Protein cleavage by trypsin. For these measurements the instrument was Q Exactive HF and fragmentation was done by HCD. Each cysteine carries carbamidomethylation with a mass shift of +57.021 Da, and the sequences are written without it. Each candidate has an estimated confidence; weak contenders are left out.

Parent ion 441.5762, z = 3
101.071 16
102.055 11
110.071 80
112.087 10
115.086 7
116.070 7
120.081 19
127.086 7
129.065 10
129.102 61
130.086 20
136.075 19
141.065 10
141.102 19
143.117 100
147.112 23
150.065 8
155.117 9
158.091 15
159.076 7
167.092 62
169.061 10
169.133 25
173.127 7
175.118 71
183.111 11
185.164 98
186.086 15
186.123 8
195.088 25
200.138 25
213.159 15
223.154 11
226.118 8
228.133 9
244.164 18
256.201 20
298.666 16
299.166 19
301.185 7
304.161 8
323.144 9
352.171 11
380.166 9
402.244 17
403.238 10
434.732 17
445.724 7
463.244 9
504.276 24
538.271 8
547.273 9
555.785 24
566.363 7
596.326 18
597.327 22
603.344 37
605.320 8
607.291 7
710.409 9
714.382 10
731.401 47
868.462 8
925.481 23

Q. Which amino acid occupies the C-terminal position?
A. R = arginine.

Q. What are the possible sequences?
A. LVGQGHQVTVQ(+0.98)R
Confidence: 95%

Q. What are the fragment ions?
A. y1 +R = 175.118; y2 +Q(+0.98) = 304.161; y4 +TV = 504.276; y5 +V = 603.344; y6 +Q = 731.401; y7 +H = 868.462; y7++ = 434.732; y8 +G = 925.481; y8++ = 463.244; y10++ +GQ = 555.785; y11++ +V = 605.320; b2 +LV = 213.159; y1-NH3 = 158.091; y6-NH3 = 714.382; y10-NH3++ = 547.273; a2 = 185.164; int. GH-CO = 167.092; int. GQ = 186.086; int. GH = 195.088; int. QV-CO = 200.138; int. QV = 228.133; int. QGH = 323.144; int. GQGH = 380.166; imm Q = 101.071; imm H = 110.071; imm R-NH3 = 112.087

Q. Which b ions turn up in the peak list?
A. b2.

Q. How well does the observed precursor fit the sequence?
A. The m/z should be 441.5774 in theory, so the error is -2.6 ppm.